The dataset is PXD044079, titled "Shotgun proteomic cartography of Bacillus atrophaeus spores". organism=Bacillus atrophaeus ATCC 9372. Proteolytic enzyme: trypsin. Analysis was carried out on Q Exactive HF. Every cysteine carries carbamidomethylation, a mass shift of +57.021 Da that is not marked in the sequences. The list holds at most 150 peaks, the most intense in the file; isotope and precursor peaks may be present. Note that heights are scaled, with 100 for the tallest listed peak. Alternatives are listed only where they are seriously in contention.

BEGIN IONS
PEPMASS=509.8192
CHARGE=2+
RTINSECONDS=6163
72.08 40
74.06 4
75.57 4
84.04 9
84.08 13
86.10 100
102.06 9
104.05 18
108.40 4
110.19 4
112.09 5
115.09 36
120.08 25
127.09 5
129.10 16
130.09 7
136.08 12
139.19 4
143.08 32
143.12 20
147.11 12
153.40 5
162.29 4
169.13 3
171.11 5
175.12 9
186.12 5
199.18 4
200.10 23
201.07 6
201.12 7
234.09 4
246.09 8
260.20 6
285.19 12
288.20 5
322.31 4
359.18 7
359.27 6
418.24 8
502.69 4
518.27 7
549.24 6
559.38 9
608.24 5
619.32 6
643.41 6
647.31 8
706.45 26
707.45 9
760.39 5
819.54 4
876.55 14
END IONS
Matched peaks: 72.08 (V immonium) | 74.06 (T immonium) | 84.08 (K-NH3 immonium) | 86.10 (L/I immonium) | 115.09 (a2) | 120.08 (F immonium) | 129.10 (y1-H2O) | 130.09 (y1-NH3) | 143.08 (b2) | 143.12 (int GL-CO) | 147.11 (y1) | 171.11 (int GL) | 200.10 (b3) | 201.12 (int TV) | 260.20 (y2) | 359.27 (y3) | 559.38 (y5) | 706.45 (y6) | 707.45 (y6 13C) | 819.54 (y7) | 876.55 (y8)
Possible peptides:
1. AAGLFTVVLK (confidence 0.99)
Modified residues: none | Calculated mass: 1017.6223 Da | Mass error: +1.5 ppm | Matched intensity: 67% | Bonds covered: 7 of 9 | Species: Bacillus atrophaeus | Precursor neutral mass: 1017.624 Da